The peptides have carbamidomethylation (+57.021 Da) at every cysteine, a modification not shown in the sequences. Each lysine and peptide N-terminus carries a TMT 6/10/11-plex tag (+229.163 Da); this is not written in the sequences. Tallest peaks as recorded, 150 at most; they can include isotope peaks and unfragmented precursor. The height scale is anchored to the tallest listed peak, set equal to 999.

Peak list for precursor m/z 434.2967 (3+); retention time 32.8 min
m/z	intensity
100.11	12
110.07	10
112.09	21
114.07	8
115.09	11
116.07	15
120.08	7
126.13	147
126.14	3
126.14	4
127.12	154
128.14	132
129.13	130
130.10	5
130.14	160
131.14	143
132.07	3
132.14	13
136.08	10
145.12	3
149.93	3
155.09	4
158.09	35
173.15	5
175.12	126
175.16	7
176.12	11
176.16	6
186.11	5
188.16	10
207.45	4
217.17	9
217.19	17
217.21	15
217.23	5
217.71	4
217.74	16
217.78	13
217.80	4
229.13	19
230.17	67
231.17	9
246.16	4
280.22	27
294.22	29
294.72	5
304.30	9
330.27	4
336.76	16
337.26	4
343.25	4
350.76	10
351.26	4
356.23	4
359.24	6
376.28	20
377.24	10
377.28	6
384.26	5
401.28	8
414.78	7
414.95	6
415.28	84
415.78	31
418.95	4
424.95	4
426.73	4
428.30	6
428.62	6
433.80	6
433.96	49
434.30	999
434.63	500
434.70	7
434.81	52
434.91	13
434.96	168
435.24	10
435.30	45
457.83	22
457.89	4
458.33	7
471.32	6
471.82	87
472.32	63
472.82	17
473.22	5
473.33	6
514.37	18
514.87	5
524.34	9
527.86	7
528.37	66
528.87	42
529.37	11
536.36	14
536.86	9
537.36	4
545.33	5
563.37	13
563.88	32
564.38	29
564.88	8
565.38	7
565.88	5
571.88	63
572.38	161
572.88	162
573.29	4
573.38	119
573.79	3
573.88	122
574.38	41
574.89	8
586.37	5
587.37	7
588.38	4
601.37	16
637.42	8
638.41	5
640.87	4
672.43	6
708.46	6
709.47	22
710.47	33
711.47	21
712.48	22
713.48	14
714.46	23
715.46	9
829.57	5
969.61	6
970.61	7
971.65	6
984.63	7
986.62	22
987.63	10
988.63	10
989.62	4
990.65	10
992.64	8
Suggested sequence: KIELLAR
Estimated confidence: 0.95
Could also be: none
Monoisotopic mass: 1299.8644 Da | Error: +3.0 ppm | Explained intensity: 65% | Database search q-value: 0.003 | Protein match: Sialate O-acetylesterase (Siae, P82450) | Residues: 438-444 | Organism: Rattus norvegicus | Observed mass: 1299.868 Da
Assignments:
434.30: parent^3+
434.63: parent^3+ M+1
130.14: reporter
127.12: reporter
126.13: reporter
131.14: reporter
128.14: reporter
129.13: reporter
175.12: y1
471.82: b4^2+
415.28: b3^2+
230.17: whole tag
528.37: b5^2+
472.32: b4^2+ M+1
528.87: b5^2+ M+1
158.09: y1-17
563.88: b6^2+
415.78: b3^2+ M+1
294.22: b1^2+
564.38: b6^2+ M+1
714.46: y6
112.09: immonium R-17
229.13: y2-17
472.82: b4^2+ M+2
601.37: y5
132.14: reporter M+1
529.37: b5^2+ M+2
176.12: y1 M+1
350.76: b2^2+
715.46: y6 M+1
231.17: whole tag M+1
428.62: parent-17^3+
473.33: b4^2+ M+3
359.24: y3
428.30: parent-18^3+
294.72: b1^2+ M+1
829.57: b3
246.16: y2
351.26: b2^2+ M+1
126.14: reporter

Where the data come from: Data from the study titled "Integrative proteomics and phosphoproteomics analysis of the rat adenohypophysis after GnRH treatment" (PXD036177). Derived from Rattus norvegicus. Experimental condition: material: adenohypophysis; multiplexed conditions: negative control and GnRH (gonadorelin) treated. The protease used was trypsin. For these measurements the instrument was Q Exactive HF and fragmentation was done by HCD.